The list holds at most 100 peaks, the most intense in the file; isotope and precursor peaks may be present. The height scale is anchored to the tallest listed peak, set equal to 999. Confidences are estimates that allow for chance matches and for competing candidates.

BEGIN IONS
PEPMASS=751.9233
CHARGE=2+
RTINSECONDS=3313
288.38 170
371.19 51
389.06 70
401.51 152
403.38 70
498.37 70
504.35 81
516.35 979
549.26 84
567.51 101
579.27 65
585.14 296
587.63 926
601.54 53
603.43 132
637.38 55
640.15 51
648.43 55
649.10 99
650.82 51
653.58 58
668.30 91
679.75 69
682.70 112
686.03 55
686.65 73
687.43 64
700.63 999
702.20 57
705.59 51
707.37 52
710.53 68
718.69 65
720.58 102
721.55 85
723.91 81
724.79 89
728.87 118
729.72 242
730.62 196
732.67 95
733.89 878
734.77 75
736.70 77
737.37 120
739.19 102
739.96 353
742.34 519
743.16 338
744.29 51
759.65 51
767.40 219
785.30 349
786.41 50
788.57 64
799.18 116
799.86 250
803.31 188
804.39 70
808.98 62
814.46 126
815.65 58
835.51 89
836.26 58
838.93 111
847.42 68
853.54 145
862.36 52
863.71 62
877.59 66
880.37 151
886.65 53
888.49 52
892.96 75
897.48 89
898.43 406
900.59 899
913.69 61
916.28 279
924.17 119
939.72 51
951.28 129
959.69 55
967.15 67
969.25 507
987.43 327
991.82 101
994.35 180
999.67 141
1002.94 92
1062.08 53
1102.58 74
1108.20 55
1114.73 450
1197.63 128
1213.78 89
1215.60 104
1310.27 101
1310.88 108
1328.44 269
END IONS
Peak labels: 288.38: y2+ | 371.19: b4-H2O+ | 389.06: b4+ | 401.51: y3+ | 498.37: y4-H2O+ | 504.35: b5+ | 516.35: y4+ | 587.63: y5+ | 603.43: b6+ | 700.63: y6+ | 803.31: b8+ | 804.39: b8+ 13C | 900.59: y8+ | 959.69: a10+ | 987.43: b10+ | 999.67: y9+ | 1102.58: b11+ | 1114.73: y10+ | 1197.63: b12-H2O+ | 1213.78: y11+ | 1215.60: b12+ | 1310.88: b13-H2O+
Possible sequences:
#1 TSTVDVTVLADLLR (99%)
Molecular formula: C65H115N17O23
Bond coverage: 9 of 13
From protein: Inositol-1-monophosphatase (RL2620, Q1MG15)
Organism: Rhizobium johnstonii
Neutral mass: 1501.832 Da
Stretches of unproven order: T1-T3, T7-V8, L13-R14

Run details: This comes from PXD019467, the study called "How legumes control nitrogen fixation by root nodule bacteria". In terms of species, the sample is from Rhizobium johnstonii 3841. Conditions of this sample: strain: 3841; material: bacterial cells (nodule bacteroids mixed with free-living cells); mix: unlabelled pea nodule bacteroids vs 15N-labelled free-living cells (AMS with succinate). Peptides were produced with trypsin as the protease. Fragmentation was carried out by CID, with LTQ Orbitrap as the instrument. MS2 resolution: low (0.5 m/z tolerance).